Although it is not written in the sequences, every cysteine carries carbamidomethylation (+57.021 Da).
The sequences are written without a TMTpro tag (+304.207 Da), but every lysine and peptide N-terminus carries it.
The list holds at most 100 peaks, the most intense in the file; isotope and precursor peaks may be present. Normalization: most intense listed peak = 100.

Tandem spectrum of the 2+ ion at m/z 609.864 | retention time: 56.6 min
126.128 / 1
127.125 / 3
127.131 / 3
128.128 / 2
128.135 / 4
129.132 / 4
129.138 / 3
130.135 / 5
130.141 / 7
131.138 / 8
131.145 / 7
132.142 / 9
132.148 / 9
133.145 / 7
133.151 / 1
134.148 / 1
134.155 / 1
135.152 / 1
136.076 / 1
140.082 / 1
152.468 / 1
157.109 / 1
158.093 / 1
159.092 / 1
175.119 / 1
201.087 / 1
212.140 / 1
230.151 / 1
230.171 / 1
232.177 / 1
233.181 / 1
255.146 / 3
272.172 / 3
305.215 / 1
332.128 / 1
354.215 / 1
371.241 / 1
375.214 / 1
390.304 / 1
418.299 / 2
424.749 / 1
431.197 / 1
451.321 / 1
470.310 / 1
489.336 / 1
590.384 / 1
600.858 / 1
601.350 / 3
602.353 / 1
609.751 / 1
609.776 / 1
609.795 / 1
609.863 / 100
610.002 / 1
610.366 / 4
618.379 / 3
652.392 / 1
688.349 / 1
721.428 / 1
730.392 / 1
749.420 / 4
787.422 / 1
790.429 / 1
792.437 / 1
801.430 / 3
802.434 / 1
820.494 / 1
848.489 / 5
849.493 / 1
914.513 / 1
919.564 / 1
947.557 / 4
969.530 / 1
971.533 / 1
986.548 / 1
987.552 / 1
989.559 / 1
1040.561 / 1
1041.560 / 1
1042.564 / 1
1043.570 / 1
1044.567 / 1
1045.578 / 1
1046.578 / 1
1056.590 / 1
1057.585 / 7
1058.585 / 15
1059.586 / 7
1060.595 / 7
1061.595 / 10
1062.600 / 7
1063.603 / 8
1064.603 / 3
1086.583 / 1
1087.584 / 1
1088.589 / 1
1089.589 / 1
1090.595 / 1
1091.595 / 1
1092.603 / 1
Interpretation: LAEMVVPR
Reliability: secure, 99%
Elemental formula: C48[13C]7H96N12[15N]2O14S
Monoisotopic mass: 1217.7127 Da
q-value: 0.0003
Source protein: V-type proton ATPase subunit C 1 (Atp6v1c1, Q9Z1G3)
Taxon: Mus musculus
Observed mass: 1217.713 Da
Specificity: one end was not made by the enzyme
Order taken from the database: none
Fragment annotation: 126.128 reporter ion, 127.125 reporter ion, 127.131 reporter ion, 128.128 reporter ion, 128.135 reporter ion, 129.132 reporter ion, 129.138 reporter ion, 130.135 reporter ion, 130.141 reporter ion, 131.138 reporter ion, 131.145 reporter ion, 132.142 reporter ion, 132.148 reporter ion, 133.145 reporter ion, 133.151 reporter ion, 134.148 reporter ion, 134.155 reporter ion, 135.152 reporter ion, 157.109 y1-H2O, 158.093 y1-NH3, 175.119 y1, 255.146 y2-NH3, 272.172 y2, 305.215 tag ion, 332.128 AEM internal, 354.215 y3-NH3, 371.241 y3, 390.304 a1, 418.299 b1, 431.197 AEMV internal, 470.310 y4, 489.336 b2, 590.384 a3, 600.858 precursor-H2O^2+, 601.350 y5, 602.353 y5 isotope, 609.863 precursor^2+, 610.366 precursor^2+ isotope, 618.379 b3, 721.428 a4, 730.392 y6, 749.420 b4, 801.430 y7, 802.434 y7 isotope, 820.494 a5, 848.489 b5, 849.493 b5 isotope, 919.564 a6, 947.557 b6

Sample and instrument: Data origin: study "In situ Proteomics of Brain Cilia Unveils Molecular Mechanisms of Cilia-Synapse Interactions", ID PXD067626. The sample was obtained from Mus musculus. The sample: extract: streptavidin-enriched biotinylated proteins; fraction: fraction 7. Peptides were produced with trypsin as the protease. Fragment ions were generated by HCD.